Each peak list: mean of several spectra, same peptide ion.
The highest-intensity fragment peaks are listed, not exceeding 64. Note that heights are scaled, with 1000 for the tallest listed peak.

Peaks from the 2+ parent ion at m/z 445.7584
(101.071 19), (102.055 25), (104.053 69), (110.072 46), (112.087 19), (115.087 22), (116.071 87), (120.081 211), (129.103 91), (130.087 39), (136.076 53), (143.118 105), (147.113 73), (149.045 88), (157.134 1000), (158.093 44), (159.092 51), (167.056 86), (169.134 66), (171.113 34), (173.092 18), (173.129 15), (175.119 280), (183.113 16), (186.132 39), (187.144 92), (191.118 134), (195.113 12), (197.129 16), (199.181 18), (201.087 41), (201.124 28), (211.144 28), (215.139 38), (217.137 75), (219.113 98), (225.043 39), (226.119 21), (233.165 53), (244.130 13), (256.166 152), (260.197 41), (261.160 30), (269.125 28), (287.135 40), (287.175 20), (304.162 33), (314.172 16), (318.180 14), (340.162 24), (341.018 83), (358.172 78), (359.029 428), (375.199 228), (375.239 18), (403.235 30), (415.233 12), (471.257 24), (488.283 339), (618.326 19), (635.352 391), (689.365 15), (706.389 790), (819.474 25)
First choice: ALAFIAER
Probability correct: 99%
Could also be: none close
Molecular formula: C41H67N11O11; Theoretical neutral mass: 889.5022 Da; Matched intensity: 67%; Backbone bonds with an ion: 7 of 7
Identified fragments: {"imm(E)": 102.055, "imm(R-NH3)": 112.087, "imm(F)": 120.081, "a2": 157.134, "y1-NH3": 158.093, "internal AE-CO": 173.092, "y1": 175.119, "internal AF-CO": 191.118, "internal AE": 201.087, "internal AF": 219.113, "internal FI-CO": 233.165, "b3": 256.166, "internal FI": 261.160, "y2-NH3": 287.135, "y2": 304.162, "internal IAE": 314.172, "y5++": 318.180, "y3-NH3": 358.172, "y3": 375.199, "a4": 375.239, "b4": 403.235, "y4-NH3": 471.257, "y4": 488.283, "y5-NH3": 618.326, "y5": 635.352, "y6-NH3": 689.365, "y6": 706.389, "y7": 819.474}

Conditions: The biological material was derived from Escherichia coli. Fragmentation was carried out by HCD.